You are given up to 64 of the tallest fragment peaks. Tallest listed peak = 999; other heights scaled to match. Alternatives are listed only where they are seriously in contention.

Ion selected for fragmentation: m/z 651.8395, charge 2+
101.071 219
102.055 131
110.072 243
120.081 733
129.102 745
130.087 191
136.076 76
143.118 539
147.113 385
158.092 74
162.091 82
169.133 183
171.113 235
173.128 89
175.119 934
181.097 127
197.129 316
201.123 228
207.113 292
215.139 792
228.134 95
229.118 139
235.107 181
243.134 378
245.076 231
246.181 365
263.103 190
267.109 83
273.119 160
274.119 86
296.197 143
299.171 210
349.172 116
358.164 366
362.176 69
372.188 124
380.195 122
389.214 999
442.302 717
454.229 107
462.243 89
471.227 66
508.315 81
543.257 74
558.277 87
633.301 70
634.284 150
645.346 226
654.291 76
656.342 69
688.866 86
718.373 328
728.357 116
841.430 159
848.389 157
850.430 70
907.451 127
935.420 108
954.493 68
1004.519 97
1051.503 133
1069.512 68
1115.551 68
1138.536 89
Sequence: AVQYLHEIKDS
Certainty: 40%
Lower-ranked matches: other (prob. 60%)
Annotated peaks:
101.071 → imm(Q)
102.055 → imm(E)
110.072 → imm(H)
136.076 → imm(Y)
143.118 → a2
171.113 → b2
299.171 → b3
349.172 → y3
462.243 → b4
558.277 → y9-NH3²⁺
728.357 → y6
841.430 → b7
954.493 → b8
1004.519 → y8
1115.551 → y9-NH3

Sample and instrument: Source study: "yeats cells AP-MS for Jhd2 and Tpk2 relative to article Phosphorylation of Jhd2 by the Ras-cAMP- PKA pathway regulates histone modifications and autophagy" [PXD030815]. The sample derives from Saccharomyces cerevisiae. The sample: material: affinity-purified protein complexes from cell lysate; medium: YPD rich medium; time: grown to OD600 1.0; extract: anti-FLAG or IgG bead affinity purification, on-bead trypsin digest. The protein sample was treated with trypsin for digestion. Fragmentation by HCD; spectra measured on Q Exactive HF.